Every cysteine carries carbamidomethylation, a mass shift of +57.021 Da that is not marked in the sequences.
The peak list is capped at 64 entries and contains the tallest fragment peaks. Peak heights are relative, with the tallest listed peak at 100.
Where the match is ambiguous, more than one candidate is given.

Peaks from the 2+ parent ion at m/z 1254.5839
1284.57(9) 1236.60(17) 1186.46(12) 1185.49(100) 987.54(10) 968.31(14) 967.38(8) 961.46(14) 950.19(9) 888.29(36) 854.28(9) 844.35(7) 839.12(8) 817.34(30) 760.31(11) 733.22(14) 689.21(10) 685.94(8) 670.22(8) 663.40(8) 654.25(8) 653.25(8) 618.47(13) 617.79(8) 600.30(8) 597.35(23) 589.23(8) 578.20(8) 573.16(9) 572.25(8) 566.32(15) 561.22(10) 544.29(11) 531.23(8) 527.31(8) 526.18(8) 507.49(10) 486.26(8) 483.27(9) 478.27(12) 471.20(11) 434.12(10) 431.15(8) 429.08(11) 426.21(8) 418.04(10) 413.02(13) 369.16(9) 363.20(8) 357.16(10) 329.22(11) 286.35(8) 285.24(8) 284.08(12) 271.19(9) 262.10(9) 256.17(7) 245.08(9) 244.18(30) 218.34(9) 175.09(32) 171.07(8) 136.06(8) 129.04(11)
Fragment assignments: 218.34 is y(2) +AK, 434.12 is y(4) +TD, 597.35 is y(5) +Y, 760.31 is y(6) +Y, 817.34 is y(7) +G, 888.29 is y(8) +A, 987.54 is y(9) +V, 1185.49 is y(11) +PT, 1284.57 is y(12) +V, 244.18 is b(3) +DAG, 357.16 is b(4) +I, 471.20 is b(5) +N, 618.47 is b(6) +F, 733.22 is b(7) +D, 129.04 is y(1)-H2O, 600.30 is b(6)-H2O, 844.35 is b(8)-H2O, 329.22 is a(4), 136.06 is imm Y, 1186.46 is y(11) isotope
Candidate: DAGINFDESQFVPTVAGYYTDAK, very high
PTMs: none | Molecular formula: C113H162N26O39 | Neutral mass: 2507.153 Da | Order taken from the database: D1-G3, E8-F11, P13-T14, T20-D21, A22-K23

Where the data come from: The sample analysed here came from Salmonella phage SPN3US. The digesting enzyme was trypsin. The experiment used Orbitrap Fusion Lumos as its mass spectrometer. The fragment scans are low resolution (about ±0.5 m/z).